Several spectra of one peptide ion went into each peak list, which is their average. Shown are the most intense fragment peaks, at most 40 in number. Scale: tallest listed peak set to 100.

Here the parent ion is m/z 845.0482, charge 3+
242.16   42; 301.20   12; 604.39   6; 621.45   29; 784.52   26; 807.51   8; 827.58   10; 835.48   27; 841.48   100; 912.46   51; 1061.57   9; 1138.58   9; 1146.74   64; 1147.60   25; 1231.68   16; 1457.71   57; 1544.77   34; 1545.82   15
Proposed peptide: LQSSSSVYHSPEAFTAGYADMER
Certainty: very likely, 90%
Modifications: none | Formula: C109H161N29O39S | Calculated monoisotopic mass: 2532.1227 Da | Intensity explained: 90% | Bonds covered: 9 of 22
Identified fragments: b2 = 242.16; a3 = 301.20; y5-NH3 = 604.39; y5 = 621.45; y6 = 784.52; y22^3 = 807.51; b8-NH3 = 835.48; y7 = 841.48; y8 = 912.46; y21^2 = 1146.74; y11 = 1231.68; y13 = 1457.71; y14 = 1544.77; y14 isotope = 1545.82

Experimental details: Taxonomy: Zea mays. The spectra were recorded with HCD fragmentation. Fragment tolerance: 0.5 m/z.